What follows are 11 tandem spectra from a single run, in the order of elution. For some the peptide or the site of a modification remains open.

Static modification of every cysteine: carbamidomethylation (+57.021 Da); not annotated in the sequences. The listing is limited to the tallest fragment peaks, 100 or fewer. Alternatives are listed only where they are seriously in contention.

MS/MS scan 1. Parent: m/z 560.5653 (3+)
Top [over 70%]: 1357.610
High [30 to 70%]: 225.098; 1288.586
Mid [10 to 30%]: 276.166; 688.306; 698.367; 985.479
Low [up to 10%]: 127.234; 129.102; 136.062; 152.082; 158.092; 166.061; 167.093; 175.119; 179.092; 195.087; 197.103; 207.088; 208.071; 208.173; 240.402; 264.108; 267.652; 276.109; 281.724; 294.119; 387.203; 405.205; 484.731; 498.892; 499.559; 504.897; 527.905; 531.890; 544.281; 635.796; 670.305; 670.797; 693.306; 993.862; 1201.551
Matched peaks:
  175.119 y1+ +R
  276.166 y2+ +T
  405.205 y3+ +E
  698.367 y5+ +HR
  985.479 y8+ +ASE
  1201.551 y10+ +SE
  225.098 b2+ +SH
  158.092 y1-NH3+
  387.203 y3-H2O+
  544.281 y4-NH3+
  484.731 y8-NH3++
  635.796 y11-H3PO4++
  1357.610 y12-H3PO4+
  207.088 b2-H2O+
  294.119 b3-H2O+
  197.103 a2+
  527.905 precursor-H3PO4+++
Top hit: SHSS[+79.9663]SEASEHRETR, probability 0.75; or SHS[+79.9663]SSEASEHRETR, probability 0.20
The site of the modification is ambiguous.

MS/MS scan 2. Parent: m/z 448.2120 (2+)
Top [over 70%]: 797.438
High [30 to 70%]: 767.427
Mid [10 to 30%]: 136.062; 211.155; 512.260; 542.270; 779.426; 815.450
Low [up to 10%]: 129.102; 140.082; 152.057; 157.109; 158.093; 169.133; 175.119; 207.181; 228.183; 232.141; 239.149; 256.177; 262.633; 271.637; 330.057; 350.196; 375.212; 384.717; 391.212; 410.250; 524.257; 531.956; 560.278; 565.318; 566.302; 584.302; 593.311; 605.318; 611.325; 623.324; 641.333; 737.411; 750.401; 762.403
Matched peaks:
  175.119 y1+ +R
  232.141 y2+ +G
  256.177 b2+ +RV
  410.250 b4+ +PG
  157.109 y1-H2O+
  158.093 y1-NH3+
  542.270 y6-H3PO4+
  271.637 y6-H3PO4++
  641.333 y7-H3PO4+
  239.149 b2-NH3+
  566.302 b6-H3PO4+
  623.324 b7-H3PO4+
  228.183 a2+
Top hit: RVPGS[+79.9663]SGR, probability 0.50; or RVPGSS[+79.9663]GR, probability 0.45
The site of the modification is ambiguous.

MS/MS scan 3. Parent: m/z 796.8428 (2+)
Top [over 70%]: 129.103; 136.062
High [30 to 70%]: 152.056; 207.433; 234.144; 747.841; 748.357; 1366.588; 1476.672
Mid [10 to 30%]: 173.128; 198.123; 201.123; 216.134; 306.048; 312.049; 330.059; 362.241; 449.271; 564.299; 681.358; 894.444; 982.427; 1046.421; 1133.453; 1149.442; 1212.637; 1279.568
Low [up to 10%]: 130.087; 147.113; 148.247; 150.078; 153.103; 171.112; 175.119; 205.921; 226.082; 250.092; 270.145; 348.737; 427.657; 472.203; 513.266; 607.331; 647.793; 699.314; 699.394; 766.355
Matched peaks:
  147.113 y1+ +K
  234.144 y2+ +S
  362.241 y3+ +K
  449.271 y4+ +S
  564.299 y5+ +D
  766.355 y7+ +SD
  982.427 y9+ +SE
  216.134 b2+ +KS
  129.103 y1-H2O+
  130.087 y1-NH3+
  1279.568 y12-H3PO4+
  1366.588 y13-H3PO4+
  198.123 b2-H2O+
  513.266 b5-H3PO4+
  1046.421 b10-H3PO4+
  1133.453 b11-H3PO4+
  747.841 precursor-H3PO4++
Top hit: KSLS[+79.9663]DSESDDSKSK, probability 0.70; or KS[+79.9663]LSDSESDDSKSK, probability 0.25
The site of the modification is ambiguous.

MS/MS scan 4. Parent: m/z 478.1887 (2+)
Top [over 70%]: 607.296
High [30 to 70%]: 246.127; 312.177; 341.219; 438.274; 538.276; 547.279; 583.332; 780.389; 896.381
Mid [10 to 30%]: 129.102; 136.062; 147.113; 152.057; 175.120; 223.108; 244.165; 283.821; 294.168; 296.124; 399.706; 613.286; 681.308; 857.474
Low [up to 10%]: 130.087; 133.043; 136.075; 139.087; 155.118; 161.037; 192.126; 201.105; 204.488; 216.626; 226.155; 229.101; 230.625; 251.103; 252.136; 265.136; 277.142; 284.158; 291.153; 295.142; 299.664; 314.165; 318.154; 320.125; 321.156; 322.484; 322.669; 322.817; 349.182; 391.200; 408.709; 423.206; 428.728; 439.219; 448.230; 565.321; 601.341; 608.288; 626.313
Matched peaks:
  175.120 y1+ +R
  312.177 y2+ +H
  538.276 y4+ +PE
  251.103 b2+ +SY
  294.168 y2-H2O+
  423.206 y3-H2O+
  607.296 y5-H3PO4+
  320.125 b3-H3PO4+
  223.108 a2+
  136.075 immonium Y
Top hit: SYS[+79.9663]PEHR, probability 0.95
Calculated mass: 954.3597 Da | Intensity explained: 30%

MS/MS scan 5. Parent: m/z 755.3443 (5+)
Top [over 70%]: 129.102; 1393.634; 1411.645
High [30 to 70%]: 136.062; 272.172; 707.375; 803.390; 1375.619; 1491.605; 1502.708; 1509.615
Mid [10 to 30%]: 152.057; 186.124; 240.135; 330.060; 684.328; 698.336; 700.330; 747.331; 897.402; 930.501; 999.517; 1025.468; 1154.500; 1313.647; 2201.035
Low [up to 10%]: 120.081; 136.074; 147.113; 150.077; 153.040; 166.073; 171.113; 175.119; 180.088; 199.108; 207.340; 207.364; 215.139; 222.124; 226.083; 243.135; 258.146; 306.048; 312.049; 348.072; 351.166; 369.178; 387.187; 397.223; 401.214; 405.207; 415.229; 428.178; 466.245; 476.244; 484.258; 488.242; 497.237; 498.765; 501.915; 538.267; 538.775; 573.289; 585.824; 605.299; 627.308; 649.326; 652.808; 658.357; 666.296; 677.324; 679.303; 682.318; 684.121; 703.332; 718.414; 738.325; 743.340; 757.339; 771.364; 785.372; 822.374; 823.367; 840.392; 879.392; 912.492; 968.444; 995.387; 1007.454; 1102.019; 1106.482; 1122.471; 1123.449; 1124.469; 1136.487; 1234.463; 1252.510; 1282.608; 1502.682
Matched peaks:
  147.113 y1+ +K
  405.207 y4+ +GSN
  476.244 y5+ +A
  605.299 y6+ +E
  803.390 y8+ +PT
  466.245 y9++ +K
  538.267 y11++ +SG
  652.808 y14++ +GGD
  703.332 y15++ +T
  1502.708 y16+ +P
  2201.035 y24+
  243.135 b2+ +LE
  573.289 b5+ +KSD
  129.102 y1-H2O+
  785.372 y8-H2O+
  743.340 y16-NH3++
  684.328 b6-NH3+
  771.364 b7-NH3+
  215.139 a2+
Top hit: LEKSDQSSTEDS[+79.9663]GKPTGGNSGKPTGGDSGKPTEAGSNK, probability 0.20; or LEKSDQSS[+79.9663]TEDSGKPTGGNSGKPTGGDSGKPTEAGSNK, probability 0.20; or LEKSDQS[+79.9663]STEDSGKPTGGNSGKPTGGDSGKPTEAGSNK, probability 0.20; or LEKSDQSST[+79.9663]EDSGKPTGGNSGKPTGGDSGKPTEAGSNK, probability 0.15; or none of these, probability 0.25
The site of the modification is ambiguous.

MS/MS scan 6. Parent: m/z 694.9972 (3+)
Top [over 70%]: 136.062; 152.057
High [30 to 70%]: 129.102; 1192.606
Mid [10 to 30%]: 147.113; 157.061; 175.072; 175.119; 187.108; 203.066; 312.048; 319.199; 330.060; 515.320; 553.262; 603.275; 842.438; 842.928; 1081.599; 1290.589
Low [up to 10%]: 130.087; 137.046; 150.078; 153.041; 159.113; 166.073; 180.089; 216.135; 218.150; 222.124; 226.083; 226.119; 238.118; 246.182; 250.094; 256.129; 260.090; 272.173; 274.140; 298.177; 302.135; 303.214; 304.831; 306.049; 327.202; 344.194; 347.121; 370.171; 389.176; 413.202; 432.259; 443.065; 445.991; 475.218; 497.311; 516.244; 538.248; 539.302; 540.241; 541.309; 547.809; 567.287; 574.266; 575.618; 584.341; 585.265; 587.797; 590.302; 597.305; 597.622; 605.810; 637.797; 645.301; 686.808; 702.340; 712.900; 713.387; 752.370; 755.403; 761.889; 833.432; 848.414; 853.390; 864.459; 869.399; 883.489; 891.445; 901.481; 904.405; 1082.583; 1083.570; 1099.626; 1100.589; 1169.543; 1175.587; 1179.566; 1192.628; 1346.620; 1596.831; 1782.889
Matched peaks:
  147.113 y1+ +K
  218.150 y2+ +A
  319.199 y3+ +T
  515.320 y5+ +PV
  853.390 y8+ +GNS[+79.9663]
  1179.566 y11+ +PTK
  590.302 y11++
  761.889 y14++ +SKQ
  203.066 b2+ +SD
  302.135 b3+ +V
  904.405 b9+
  129.102 y1-H2O+
  130.087 y1-NH3+
  497.311 y5-H2O+
  584.341 y6-H3PO4+
  755.403 y8-H3PO4+
  883.489 y9-H3PO4+
  1081.599 y11-H3PO4+
  541.309 y11-H3PO4++
  712.900 y14-H3PO4++
  1596.831 y16-H3PO4+
  842.438 y17-H3PO4++
  175.072 a2+
  274.140 a3+
  260.090 internal SGD
  298.177 internal PVT
  327.202 internal PTK
  344.194 internal SKQ
  347.121 internal SGDS
Top hit: SDVSGDSKQPTKGNS[+79.9663]PVTAK, probability 0.99
Calculated mass: 2081.9630 Da | Intensity explained: 31%

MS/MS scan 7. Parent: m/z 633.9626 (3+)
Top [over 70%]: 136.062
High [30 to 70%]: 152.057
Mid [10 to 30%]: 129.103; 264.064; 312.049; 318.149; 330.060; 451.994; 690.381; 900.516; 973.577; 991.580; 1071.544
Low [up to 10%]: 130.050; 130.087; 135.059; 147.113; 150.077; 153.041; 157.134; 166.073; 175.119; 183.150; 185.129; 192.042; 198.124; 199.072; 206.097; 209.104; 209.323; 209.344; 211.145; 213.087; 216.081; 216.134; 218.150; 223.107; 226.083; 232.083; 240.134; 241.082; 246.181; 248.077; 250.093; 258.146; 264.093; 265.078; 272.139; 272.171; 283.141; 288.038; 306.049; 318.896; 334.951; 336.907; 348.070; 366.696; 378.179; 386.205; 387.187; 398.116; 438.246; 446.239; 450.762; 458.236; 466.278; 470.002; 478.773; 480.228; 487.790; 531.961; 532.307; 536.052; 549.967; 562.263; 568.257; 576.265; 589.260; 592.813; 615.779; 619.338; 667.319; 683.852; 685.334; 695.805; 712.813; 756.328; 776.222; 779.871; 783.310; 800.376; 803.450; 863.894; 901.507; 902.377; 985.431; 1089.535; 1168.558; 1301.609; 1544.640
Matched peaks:
  147.113 y1+ +K
  532.307 y4+ +KQE
  619.338 y5+ +S
  690.381 y6+ +A
  803.450 y7+ +L
  900.516 y8+ +P
  450.762 y8++
  130.050 b1+ +[+42.0106]-S
  129.103 y1-H2O+
  130.087 y1-NH3+
  258.146 y2-H2O+
  386.205 y3-H2O+
  387.187 y3-NH3+
  592.813 y11-H3PO4++
  241.082 b2-H2O+
  902.377 b9-H3PO4+
Top hit: [+42.0106]-SESGSKSS[+79.9663]QPLASKQEK, probability 0.50; or [+42.0106]-SESGSKS[+79.9663]SQPLASKQEK, probability 0.35; or none of these, probability 0.15
The site of the modification is ambiguous.

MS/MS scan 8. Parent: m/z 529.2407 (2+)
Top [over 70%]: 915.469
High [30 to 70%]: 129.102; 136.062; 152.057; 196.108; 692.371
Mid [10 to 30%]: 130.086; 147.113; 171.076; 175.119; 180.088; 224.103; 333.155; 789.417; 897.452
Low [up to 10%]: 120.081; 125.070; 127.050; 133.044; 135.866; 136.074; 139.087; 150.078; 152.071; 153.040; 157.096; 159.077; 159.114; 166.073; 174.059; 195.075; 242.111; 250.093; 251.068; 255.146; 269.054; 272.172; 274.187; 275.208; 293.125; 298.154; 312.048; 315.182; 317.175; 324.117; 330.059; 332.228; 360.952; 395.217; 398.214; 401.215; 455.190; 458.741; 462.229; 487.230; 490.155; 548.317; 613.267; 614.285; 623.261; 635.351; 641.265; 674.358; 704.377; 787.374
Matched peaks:
  147.113 y1+ +K
  275.208 y2+ +K
  548.317 y4+ +SW
  635.351 y5+ +S
  692.371 y6+ +G
  789.417 y7+ +P
  395.217 y7++
  269.054 b2+ +TS[+79.9663]
  129.102 y1-H2O+
  130.086 y1-NH3+
  674.358 y6-H2O+
  171.076 b2-H3PO4+
  224.103 internal PGS-H2O
  242.111 internal PGS
Top hit: TS[+79.9663]PGSSWKK, probability 0.55; or T[+79.9663]SPGSSWKK, probability 0.45
The site of the modification is ambiguous.

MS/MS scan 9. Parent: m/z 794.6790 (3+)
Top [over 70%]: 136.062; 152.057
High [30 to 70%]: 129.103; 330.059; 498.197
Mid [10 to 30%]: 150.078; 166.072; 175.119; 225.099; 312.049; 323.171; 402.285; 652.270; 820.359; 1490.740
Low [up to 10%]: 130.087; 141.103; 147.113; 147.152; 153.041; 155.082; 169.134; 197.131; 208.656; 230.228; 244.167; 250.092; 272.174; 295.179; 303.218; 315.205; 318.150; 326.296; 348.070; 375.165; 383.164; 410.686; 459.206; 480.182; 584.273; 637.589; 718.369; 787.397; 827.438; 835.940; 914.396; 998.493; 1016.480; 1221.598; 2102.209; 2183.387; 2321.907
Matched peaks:
  147.113 y1+ +K
  315.205 y3+ +PA
  225.099 b2+ +HS
  383.164 b4+ +AS
  498.197 b5+ +D
  652.270 b7+ +PG
  375.165 b8++ +P
  820.359 b9+ +A
  410.686 b9++
  459.206 b10++ +P
  1016.480 b11+ +V
  129.103 y1-H2O+
  130.087 y1-NH3+
  480.182 b5-H2O+
  323.171 internal PGPA
Top hit: HSASDPGPAPVVNSSSRSS[+79.9663]S[+79.9663]PAK, probability 0.15; or HSASDPGPAPVVNSSS[+79.9663]RSSS[+79.9663]PAK, probability 0.10; or HSASDPGPAPVVNSS[+79.9663]SRSSS[+79.9663]PAK, probability 0.10; or HSASDPGPAPVVNSSSRS[+79.9663]SS[+79.9663]PAK, probability 0.10; or none of these, probability 0.55
The site of the modification is ambiguous.

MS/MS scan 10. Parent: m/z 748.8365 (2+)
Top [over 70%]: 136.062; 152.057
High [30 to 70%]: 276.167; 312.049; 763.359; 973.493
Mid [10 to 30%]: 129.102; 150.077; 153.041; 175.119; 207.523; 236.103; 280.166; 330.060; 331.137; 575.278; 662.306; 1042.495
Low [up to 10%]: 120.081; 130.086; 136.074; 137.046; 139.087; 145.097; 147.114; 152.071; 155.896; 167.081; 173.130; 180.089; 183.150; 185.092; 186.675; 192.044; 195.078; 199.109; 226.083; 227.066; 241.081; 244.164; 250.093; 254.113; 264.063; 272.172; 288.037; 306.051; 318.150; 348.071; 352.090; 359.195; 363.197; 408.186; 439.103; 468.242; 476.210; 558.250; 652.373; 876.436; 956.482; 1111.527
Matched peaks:
  175.119 y1+ +R
  276.167 y2+ +T
  575.278 y5+ +PSD
  662.306 y6+ +S
  763.359 y7+ +T
  876.436 y8+ +L
  973.493 y9+ +P
  558.250 y5-NH3+
  956.482 y9-NH3+
Top hit: T[+79.9663]APSSPLTSPSDTR, probability 0.45; or TAPS[+79.9663]SPLTSPSDTR, probability 0.25; or TAPSS[+79.9663]PLTSPSDTR, probability 0.25
The site of the modification is ambiguous.

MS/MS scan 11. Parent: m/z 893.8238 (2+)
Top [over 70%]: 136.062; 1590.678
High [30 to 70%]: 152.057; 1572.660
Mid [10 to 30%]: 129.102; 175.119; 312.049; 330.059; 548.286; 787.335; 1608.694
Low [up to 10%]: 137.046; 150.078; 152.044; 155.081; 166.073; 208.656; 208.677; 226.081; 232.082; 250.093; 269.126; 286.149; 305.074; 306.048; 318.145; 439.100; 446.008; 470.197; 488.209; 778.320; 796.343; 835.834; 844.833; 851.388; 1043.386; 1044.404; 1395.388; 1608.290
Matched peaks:
  175.119 y1+ +R
  548.286 y4+ +PFE
  851.388 y7+ +SSE
  286.149 b2+ +ER
  488.209 b4+ +SD
  269.126 b2-NH3+
  470.197 b4-H2O+
  844.833 precursor-H3PO4++
Top hit: ERSDS[+79.9663]GGS[+79.9663]SSEPFER, probability 0.65; or ERSDS[+79.9663]GGSSS[+79.9663]EPFER, probability 0.05; or none of these, probability 0.30
The site of the modification is ambiguous.

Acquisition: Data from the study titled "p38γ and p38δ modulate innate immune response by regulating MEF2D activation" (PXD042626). Sample source (organism): Mus musculus. Cleavage enzyme: trypsin. Instrument = Q Exactive HF.